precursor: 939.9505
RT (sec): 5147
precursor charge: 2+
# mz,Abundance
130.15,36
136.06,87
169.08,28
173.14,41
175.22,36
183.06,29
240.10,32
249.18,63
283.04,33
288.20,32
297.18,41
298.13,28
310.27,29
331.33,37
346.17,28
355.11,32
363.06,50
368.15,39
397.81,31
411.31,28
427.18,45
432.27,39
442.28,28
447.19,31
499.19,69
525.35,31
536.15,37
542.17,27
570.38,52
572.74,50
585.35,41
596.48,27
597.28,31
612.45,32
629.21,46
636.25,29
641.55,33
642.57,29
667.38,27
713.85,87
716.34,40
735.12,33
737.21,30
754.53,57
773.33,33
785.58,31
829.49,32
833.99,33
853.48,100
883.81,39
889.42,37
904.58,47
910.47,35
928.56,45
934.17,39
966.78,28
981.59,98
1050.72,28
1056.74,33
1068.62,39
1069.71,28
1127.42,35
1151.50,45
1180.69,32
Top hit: APAQMAALVQYAQTADTE
Assignment confidence: 0.99
Modifications: none; Molecular formula: C80H127N21O29S; Explained intensity: 29%; Bond coverage: 11 of 17; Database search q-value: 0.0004; Protein match: Uncharacterized protein (Mchl_3885, B7KXU5)
Assignments:
136.06,immonium Y
169.08,b2
240.10,b3
249.18,y2
346.17,y3-H2O
368.15,b4
499.19,b5
536.15,y5
542.17,a6
570.38,b6
641.55,b7
754.53,b8
853.48,b9
981.59,b10

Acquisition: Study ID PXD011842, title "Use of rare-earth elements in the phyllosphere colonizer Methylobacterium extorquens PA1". The sample was taken from Methylorubrum extorquens PA1. Cells lysed in 8 M urea by sonication, reduced with TCEP, alkylated with iodoacetamide, trypsin-digested, C18-desalted; nanoLC on a 50 cm EASY-Spray C18 column, Orbitrap Fusion DDA top-speed with HCD and ion-trap MS2. Conditions of this sample: strain: PA1; material: bacterial cells. The protease used was trypsin. Measured on Orbitrap Fusion (HCD). Fragment masses are of low resolution, good to about 0.5 m/z.